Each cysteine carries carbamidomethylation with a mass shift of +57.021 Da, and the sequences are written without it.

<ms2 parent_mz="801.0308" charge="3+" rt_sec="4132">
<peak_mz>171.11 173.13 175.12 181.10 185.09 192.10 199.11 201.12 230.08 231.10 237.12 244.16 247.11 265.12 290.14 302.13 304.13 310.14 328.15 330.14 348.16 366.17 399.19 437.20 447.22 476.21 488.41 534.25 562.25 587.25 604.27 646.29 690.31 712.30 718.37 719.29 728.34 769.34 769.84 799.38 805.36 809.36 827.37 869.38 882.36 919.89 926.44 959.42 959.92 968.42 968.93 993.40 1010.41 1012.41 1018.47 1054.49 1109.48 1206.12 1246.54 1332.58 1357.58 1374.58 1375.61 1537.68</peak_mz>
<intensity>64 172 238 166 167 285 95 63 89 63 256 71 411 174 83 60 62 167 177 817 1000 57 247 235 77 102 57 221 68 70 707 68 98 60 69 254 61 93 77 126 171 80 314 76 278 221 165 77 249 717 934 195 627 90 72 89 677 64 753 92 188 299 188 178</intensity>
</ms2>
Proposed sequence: YTTVPTEAYQHVQYDQGEDR as its M+1 isotope
Assignment confidence: 0.90
Also possible: none close
Modifications: none
Chemical formula: C104H150N28O38
Calculated mass: 2399.0666 Da
Matched intensity: 73%
Backbone bonds with an ion: 16 of 19
Precursor neutral mass: 2400.071 Da (M+1 peak)
Residues whose order the peaks leave open: Y1-T2, E7-A8, G17-E18
Fragment ions: y_1 +R = 175.12 | y_2 +D = 290.14 | y_4 +GE = 476.21 | y_5 +Q = 604.27 | y_6 +D = 719.29 | y_7 +Y = 882.36 | y_8 +Q = 1010.41 | y_9 +V = 1109.48 | y_10 +H = 1246.54 | y_11 +Q = 1374.58 | y_12 +Y = 1537.68 | y_12^2 = 769.34 | y_14^2 +EA = 869.38 | y_15^2 +T = 919.89 | y_16^2 +P = 968.42 | b_2 +YT = 265.12 | b_3 +T = 366.17 | y_5-NH3 = 587.25 | y_8-NH3 = 993.40 | y_11-NH3 = 1357.58 | y_16-H2O^2 = 959.42 | y_16-NH3^2 = 959.92 | b_2-H2O = 247.11 | b_3-H2O = 348.16 | b_4-H2O = 447.22 | a_2 = 237.12 | internal PT-CO = 171.11 | internal TV-CO = 173.13 | internal PT-H2O = 181.10 | internal PT = 199.11 | internal TV = 201.12 | internal TE = 231.10 | internal TEA = 302.13 | internal PTE-H2O = 310.14 | internal PTE = 328.15 | internal PTEA = 399.19 | internal PTEAY = 562.25 | internal PTEAYQ = 690.31 | y_16^2+i = 968.93

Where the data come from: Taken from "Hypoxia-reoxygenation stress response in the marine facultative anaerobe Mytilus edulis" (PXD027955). Species sampled: Mytilus edulis. Experimental condition: material: digestive gland mitochondria; extract: phosphoprotein enrichment; treatment: hypoxia-reoxygenation (10 min anoxia, 15 min reoxygenation). The enzyme used for digestion was trypsin. Mass spectrometer used: Q Exactive.